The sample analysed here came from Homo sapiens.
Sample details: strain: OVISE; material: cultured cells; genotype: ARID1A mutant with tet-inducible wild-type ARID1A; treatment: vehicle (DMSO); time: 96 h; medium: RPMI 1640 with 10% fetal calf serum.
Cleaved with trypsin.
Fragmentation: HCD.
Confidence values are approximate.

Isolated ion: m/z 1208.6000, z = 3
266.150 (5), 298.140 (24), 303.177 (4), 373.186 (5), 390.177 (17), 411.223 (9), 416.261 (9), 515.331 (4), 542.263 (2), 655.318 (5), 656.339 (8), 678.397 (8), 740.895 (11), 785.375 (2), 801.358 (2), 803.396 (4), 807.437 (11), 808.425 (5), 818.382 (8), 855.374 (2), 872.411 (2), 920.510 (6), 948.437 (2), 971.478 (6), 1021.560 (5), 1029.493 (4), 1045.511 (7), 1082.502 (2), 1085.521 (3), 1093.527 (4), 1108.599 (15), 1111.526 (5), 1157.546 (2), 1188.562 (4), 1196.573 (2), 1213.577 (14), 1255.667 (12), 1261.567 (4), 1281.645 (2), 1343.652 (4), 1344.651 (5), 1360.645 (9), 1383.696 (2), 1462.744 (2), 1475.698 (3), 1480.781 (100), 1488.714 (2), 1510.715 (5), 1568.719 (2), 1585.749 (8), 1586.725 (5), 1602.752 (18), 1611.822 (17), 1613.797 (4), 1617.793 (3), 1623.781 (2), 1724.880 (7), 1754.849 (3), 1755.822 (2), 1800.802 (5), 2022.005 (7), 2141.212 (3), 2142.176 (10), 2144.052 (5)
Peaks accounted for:
ion	m/z
y2	303.177
y3	416.261
y4	515.331
y5	678.397
y6	807.437
y7	920.510
y8	1021.560
y9	1108.599
y10	1255.667
y12	1480.781
y12(2+)	740.895
y13	1611.822
y14	1724.880
y17	2022.005
y29(2+)	1617.793
b3	390.177
b6	655.318
b7	818.382
b10	1045.511
b12	1261.567
b13	1360.645
b15	1602.752
y12-H2O	1462.744
y22-NH3(2+)	1281.645
b7-NH3	801.358
b15-NH3	1585.749
internal-PPA	266.150
internal-PAE	298.140
internal-QFP	373.186
internal-PAEL	411.223
internal-PAELM	542.263
Peptide: NQFPPAYGGISEVNQPAELMPQFSTIEYVIQR
How sure: high, 99%
Formula: C164H247N41O50S | Bond coverage: 19 of 31 | From protein: Protein transport protein Sec23B (SEC23B, Q15437) | Location: 92-123 | Taxon: Homo sapiens